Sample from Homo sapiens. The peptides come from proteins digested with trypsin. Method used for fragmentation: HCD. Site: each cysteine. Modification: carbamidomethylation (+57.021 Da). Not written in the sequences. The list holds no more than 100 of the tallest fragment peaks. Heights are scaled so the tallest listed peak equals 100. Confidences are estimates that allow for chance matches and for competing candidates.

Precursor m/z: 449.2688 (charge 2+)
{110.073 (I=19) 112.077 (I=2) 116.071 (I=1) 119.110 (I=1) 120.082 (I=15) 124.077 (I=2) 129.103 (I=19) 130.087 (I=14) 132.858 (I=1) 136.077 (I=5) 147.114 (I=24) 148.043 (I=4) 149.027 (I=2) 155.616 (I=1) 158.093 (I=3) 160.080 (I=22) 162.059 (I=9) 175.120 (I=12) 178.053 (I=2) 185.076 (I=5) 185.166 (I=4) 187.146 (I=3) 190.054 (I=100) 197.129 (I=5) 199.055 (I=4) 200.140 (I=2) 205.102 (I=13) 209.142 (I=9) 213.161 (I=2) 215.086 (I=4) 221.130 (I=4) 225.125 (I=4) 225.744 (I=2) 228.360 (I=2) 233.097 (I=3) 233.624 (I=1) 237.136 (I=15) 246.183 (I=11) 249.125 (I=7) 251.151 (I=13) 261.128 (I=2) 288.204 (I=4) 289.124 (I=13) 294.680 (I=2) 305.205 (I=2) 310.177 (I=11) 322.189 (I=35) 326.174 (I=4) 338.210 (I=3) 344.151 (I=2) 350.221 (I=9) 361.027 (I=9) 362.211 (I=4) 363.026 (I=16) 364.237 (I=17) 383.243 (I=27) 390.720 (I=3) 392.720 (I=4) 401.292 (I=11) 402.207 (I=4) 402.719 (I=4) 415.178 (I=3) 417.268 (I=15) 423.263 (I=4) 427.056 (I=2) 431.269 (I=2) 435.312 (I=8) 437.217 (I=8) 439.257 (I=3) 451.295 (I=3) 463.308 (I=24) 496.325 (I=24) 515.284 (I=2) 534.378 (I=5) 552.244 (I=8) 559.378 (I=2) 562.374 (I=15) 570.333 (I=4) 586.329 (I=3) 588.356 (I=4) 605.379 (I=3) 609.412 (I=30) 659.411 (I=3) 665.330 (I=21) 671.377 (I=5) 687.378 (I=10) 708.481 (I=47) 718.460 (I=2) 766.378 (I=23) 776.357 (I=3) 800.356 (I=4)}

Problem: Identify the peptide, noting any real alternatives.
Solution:
1) (+42.01)-M(+15.99)VLLHVK (99%)

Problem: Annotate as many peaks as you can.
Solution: immonium H = 110.073, y1-H2O = 129.103, y1-NH3 = 130.087, y1 = 147.114, a1 = 162.059, b1 = 190.054, b2-CH4SO = 225.125, y2 = 246.183, a2 = 261.128, b2 = 289.124, b3-CH4SO = 338.210, LHV internal = 350.221, LLH internal = 364.237, y3 = 383.243, b3 = 402.207, prec-CH4SO²⁺ = 417.268, b4-CH4SO = 451.295, VLLH internal = 463.308, y4 = 496.325, b5-CH4SO = 588.356, y5 = 609.412, y6 = 708.481

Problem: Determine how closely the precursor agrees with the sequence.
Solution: With a calculated m/z of 449.2650, the error comes to +8.6 ppm.